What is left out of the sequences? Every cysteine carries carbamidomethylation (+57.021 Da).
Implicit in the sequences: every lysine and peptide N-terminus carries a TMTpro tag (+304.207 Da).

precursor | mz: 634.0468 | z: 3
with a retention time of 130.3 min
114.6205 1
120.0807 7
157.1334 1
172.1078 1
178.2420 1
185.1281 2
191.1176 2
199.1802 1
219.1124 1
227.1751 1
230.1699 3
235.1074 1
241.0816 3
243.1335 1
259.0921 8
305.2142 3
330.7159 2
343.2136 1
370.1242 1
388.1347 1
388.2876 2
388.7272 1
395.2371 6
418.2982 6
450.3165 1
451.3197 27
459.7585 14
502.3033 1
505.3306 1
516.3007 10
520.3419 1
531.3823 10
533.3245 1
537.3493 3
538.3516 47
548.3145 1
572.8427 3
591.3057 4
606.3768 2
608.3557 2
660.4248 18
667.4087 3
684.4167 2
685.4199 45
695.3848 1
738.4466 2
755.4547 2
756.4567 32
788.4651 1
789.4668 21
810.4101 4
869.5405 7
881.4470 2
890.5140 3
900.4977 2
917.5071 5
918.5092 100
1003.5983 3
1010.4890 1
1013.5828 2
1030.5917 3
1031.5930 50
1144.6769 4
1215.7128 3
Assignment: LLEEEIIAFSK 99%
Modifications: only the fixed ones
Calculated mass: 1899.1214 Da
Mass error: -1.5 ppm
Matched intensity: 83%
Cleavages seen: 10 of 10
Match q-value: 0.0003
From protein: Septin-10 (SEPTIN10, Q9P0V9)
Residues: 412-422
Organism: Homo sapiens
Order taken from the database: none
Fragment annotation: 451.3197 = y1+ | 538.3516 = y2+ | 685.4199 = y3+ | 343.2136 = y3++ | 756.4567 = y4+ | 869.5405 = y5+ | 418.2982 = b1+ | 531.3823 = b2+ | 660.4248 = b3+ | 789.4668 = b4+ | 918.5092 = b5+ | 1031.5930 = b6+ | 1144.6769 = b7+ | 1215.7128 = b8+ | 520.3419 = y2-H2O+ | 667.4087 = y3-H2O+ | 738.4466 = y4-H2O+ | 900.4977 = b5-H2O+ | 1013.5828 = b6-H2O+ | 890.5140 = a5+ | 1003.5983 = a6+ | 157.1334 = int. IA-CO | 185.1281 = int. IA | 191.1176 = int. AF-CO | 199.1802 = int. II-CO | 219.1124 = int. AF | 227.1751 = int. II | 235.1074 = int. FS | 241.0816 = int. EE-H2O | 243.1335 = int. LE | 259.0921 = int. EE | 370.1242 = int. EEE-H2O | 388.1347 = int. EEE | 120.0807 = imm F | 305.2142 = tag ion

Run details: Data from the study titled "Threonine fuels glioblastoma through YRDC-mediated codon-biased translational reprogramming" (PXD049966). The analysed material came from Homo sapiens. Experimental condition: strain: GSC456; material: glioblastoma stem cells; health: glioblastoma; fraction: 04. Protease for the digest: trypsin. Acquired on Orbitrap Fusion Lumos with HCD.